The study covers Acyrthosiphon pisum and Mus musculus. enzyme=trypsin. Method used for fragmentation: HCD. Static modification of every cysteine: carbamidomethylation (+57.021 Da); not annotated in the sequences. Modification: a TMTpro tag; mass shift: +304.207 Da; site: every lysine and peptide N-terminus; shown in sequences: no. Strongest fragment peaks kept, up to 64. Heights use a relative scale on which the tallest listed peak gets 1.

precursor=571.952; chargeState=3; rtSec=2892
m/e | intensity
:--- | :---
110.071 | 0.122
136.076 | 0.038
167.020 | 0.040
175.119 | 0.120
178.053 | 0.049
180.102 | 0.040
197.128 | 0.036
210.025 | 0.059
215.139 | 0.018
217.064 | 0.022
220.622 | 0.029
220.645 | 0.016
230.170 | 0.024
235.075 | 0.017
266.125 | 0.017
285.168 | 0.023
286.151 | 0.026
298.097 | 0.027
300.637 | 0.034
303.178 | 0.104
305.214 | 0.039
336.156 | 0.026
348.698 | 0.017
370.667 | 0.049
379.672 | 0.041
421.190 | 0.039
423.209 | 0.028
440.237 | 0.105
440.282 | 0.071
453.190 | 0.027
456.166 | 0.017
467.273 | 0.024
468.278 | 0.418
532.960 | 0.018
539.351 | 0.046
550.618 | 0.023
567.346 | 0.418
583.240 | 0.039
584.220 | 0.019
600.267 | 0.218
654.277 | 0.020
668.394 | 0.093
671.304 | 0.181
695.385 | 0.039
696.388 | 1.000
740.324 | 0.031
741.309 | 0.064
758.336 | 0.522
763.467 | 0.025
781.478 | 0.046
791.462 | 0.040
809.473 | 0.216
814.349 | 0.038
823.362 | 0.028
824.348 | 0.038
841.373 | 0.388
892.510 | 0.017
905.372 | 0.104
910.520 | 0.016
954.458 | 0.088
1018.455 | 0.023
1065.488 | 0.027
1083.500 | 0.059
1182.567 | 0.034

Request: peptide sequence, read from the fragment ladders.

At charge 3+, a precursor m/z of 571.952 gives a neutral mass of 1712.834 Da.

y ladder from the C-terminus, baseline water + proton = 19.018:
y1 175.119: +156.101 = R
y2 303.178: +128.059 = Q
y3 440.237: +137.059 = H
y4 600.267: +160.030 = C(+57.02)
y5 671.304: +71.037 = A
y6 758.336: +87.032 = S
y7 905.372: +147.036 = M(+15.99)
y8 1018.455: +113.083 = L/I
Delta (MH+ - last y): 695.39 = an unresolved gap

Start at 1.007 (a proton) and follow the b series from the N-terminus:
b1 468.278: +467.271 = Y with the terminal +304.21
b2 567.346: +99.068 = V
b3 696.388: +129.042 = E
b4 809.473: +113.085 = L/I

Answer: the peptide is YVEIM(ox)SACHQR, with calculated mass 1712.830 Da. The masses do not tell L from I, so that choice is not read from the ladders.

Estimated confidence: confident, 99%
Peak annotations: 175.119 [y1 +R], 303.178 [y2 +Q], 440.237 [y3 +H], 220.622 [y3++], 600.267 [y4 +C], 300.637 [y4++], 671.304 [y5 +A], 336.156 [y5++], 758.336 [y6 +S], 379.672 [y6++], 905.372 [y7 +M(ox)], 453.190 [y7++], 1018.455 [y8 +I], 468.278 [b1 +Y], 567.346 [b2 +V], 696.388 [b3 +E], 809.473 [b4 +I], 285.168 [y2-H2O], 286.151 [y2-NH3], 423.209 [y3-NH3], 583.240 [y4-NH3], 654.277 [y5-NH3], 740.324 [y6-H2O], 741.309 [y6-NH3], 370.667 [y6-H2O++], 841.373 [y7-CH4SO], 421.190 [y7-CH4SO++], 954.458 [y8-CH4SO], 1083.500 [y9-CH4SO], 1182.567 [y10-CH4SO], 791.462 [b4-H2O], 892.510 [b5-CH4SO], 440.282 [a1], 539.351 [a2], 668.394 [a3], 781.478 [a4], 550.618 [precursor-CH4SO+++], 217.064 [internal-M(ox)S-H2O], 235.075 [internal-M(ox)S], 266.125 [internal-HQ], 298.097 [internal-CH], 456.166 [internal-SACH], 110.071 [imm(H)], 136.076 [imm(Y)], 305.214 [cleaved tag]